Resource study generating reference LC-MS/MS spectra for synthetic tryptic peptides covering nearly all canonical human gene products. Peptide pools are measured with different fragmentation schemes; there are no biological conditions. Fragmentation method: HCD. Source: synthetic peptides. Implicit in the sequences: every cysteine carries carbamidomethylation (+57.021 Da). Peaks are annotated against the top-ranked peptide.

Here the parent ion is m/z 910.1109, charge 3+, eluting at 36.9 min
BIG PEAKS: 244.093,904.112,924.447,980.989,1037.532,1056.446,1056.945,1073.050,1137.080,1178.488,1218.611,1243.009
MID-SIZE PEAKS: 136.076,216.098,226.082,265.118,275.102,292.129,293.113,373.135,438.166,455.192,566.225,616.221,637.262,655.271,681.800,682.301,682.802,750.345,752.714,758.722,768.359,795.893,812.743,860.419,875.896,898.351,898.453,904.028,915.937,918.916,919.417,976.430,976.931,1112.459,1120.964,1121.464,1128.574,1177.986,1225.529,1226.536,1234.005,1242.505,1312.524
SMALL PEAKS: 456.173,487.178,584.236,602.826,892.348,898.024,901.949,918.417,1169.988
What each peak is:
602.826 y10²⁺
795.893 y13²⁺ +QEE
860.419 y14²⁺ +E
924.447 y15²⁺ +Q
980.989 y16²⁺ +L
1037.532 y17²⁺ +L
1073.050 y18²⁺ +A
1137.080 y19²⁺ +Q
1218.611 y20²⁺ +Y
812.743 y20³⁺
293.113 b2 +EY
456.173 b3 +Y
584.236 b4 +Q
655.271 b5 +A
768.359 b6 +L
976.931 b15²⁺
915.937 y15-NH3²⁺
1128.574 y19-NH3²⁺
275.102 b2-H2O
438.166 b3-H2O
566.225 b4-H2O
637.262 b5-H2O
750.345 b6-H2O
265.118 a2
904.112 precursor-H2O³⁺
292.129 YQ internal
455.192 YYQ internal
136.076 Imm-Y
Match: EYYQALLQEQEEHYQTRATSLK, 90%
Mods: none | Chemical formula: C120H182N32O41 | Intensity explained: 56% | Precursor neutral mass: 2727.311 Da | Residues whose order the peaks leave open: E1-Y2, Q10-E12, H13-Q15, T16-K22